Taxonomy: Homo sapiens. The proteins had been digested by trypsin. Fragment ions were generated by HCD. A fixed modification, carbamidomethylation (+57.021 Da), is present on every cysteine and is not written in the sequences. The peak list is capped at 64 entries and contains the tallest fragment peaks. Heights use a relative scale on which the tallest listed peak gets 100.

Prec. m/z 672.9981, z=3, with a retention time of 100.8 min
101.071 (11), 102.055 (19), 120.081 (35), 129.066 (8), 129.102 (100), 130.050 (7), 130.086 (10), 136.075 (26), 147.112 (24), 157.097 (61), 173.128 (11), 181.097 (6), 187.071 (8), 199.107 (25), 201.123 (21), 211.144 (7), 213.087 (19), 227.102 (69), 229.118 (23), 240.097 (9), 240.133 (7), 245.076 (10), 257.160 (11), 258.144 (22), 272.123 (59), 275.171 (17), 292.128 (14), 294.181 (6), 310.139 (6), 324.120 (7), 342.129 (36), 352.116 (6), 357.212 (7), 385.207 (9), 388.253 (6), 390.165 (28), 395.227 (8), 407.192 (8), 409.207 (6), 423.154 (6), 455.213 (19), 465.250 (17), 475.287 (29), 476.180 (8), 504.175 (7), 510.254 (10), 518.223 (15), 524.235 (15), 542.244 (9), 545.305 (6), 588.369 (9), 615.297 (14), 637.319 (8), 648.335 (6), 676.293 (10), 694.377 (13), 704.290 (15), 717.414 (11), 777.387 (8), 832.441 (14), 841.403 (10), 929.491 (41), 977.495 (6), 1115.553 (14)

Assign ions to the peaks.
101.07 -> immonium Q | 102.06 -> immonium E | 129.10 -> a1 | 130.09 -> y1-NH3 | 136.08 -> immonium Y | 147.11 -> y1 | 157.10 -> b1 | 173.13 -> int IS-CO | 187.07 -> int GE | 199.11 -> int PE-CO | 201.12 -> int IS | 211.14 -> int LP | 213.09 -> int PD | 227.10 -> int PE | 229.12 -> int DL | 245.08 -> int DE | 257.16 -> y2-H2O | 258.14 -> y2-NH3 | 272.12 -> b2 | 275.17 -> y2 | 292.13 -> int YQ | 324.12 -> int EPD-H2O | 342.13 -> int EPD | 357.21 -> a3 | 385.21 -> b3 | 388.25 -> y3 | 390.17 -> int PEY | 455.21 -> int DLPE | 465.25 -> y8^2 | 475.29 -> y4 | 518.22 -> int PEYQ | 542.24 -> int PDEIS | 588.37 -> y5 | 704.29 -> int PEYQGE | 717.41 -> y6 | 832.44 -> y7 | 929.49 -> y8 | 1115.55 -> y10

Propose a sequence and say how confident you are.
- (+43.01)-IDLPEYQGEPDEISIQK (high)

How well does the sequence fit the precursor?
The error is +1.8 ppm, given a calculated m/z of 672.9969.